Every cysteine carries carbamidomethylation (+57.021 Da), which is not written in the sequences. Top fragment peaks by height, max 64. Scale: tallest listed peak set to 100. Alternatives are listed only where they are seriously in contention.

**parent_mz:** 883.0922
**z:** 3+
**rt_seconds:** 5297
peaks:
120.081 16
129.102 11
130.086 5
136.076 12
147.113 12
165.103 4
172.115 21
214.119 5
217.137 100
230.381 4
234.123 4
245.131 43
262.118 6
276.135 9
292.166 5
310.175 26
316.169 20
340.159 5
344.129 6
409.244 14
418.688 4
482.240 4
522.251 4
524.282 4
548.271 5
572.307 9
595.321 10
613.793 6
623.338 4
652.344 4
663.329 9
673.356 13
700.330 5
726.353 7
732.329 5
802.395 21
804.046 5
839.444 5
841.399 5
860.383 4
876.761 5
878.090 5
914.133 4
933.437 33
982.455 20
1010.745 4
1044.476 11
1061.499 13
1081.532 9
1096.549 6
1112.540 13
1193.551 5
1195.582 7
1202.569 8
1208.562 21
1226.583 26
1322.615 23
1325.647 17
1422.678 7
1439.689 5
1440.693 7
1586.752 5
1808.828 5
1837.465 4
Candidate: MLAATTHLGSENVNFQMETYVYK (confidence 99%)
Elemental formula: C117H179N29O37S2
Calculated mass: 2646.2458 Da
Precursor error: +3.4 ppm
Matched intensity: 77%
Bonds covered: 16 of 22
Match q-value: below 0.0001
Protein: Small ribosomal subunit protein uS2 (LOC113492011, A0A7E5V9W6)
Residues the ladder does not order: M1-L2, A4-H7, G9-E11
Peak labels: 120.081 -> F immonium, 129.102 -> y1-H2O, 130.086 -> y1-NH3, 136.076 -> Y immonium, 147.113 -> y1, 214.119 -> internal NV, 217.137 -> a2, 234.123 -> internal NF-CO, 245.131 -> b2, 262.118 -> internal NF, 276.135 -> internal FQ, 292.166 -> y2-H2O, 310.175 -> y2, 316.169 -> b3, 340.159 -> internal TTH, 409.244 -> y3, 522.251 -> y8-H2O++, 572.307 -> y4, 613.793 -> b12++, 663.329 -> b13++, 673.356 -> y5, 726.353 -> b7, 802.395 -> y6, 839.444 -> b8, 933.437 -> y7, 1044.476 -> y8-NH3, 1061.499 -> y8, 1112.540 -> b11, 1193.551 -> y21-NH3++, 1208.562 -> y9, 1226.583 -> b12, 1322.615 -> y10, 1325.647 -> b13, 1422.678 -> b14-NH3, 1439.689 -> b14, 1440.693 -> b14 isotope, 1586.752 -> b15, 1808.828 -> y15

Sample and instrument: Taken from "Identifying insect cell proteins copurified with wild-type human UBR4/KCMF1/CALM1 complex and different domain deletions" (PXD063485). This sample is of Trichoplusia ni origin. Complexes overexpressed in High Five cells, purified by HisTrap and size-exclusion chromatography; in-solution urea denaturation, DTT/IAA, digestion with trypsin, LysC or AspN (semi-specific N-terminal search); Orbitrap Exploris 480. Sample conditions: strain: High Five cells; material: purified recombinant human UBR4/KCMF1/CALM1 complex with copurified insect proteins; extract: HisTrap affinity and size-exclusion purification. Protease used: trypsin. These are HCD spectra acquired on Orbitrap Exploris 480.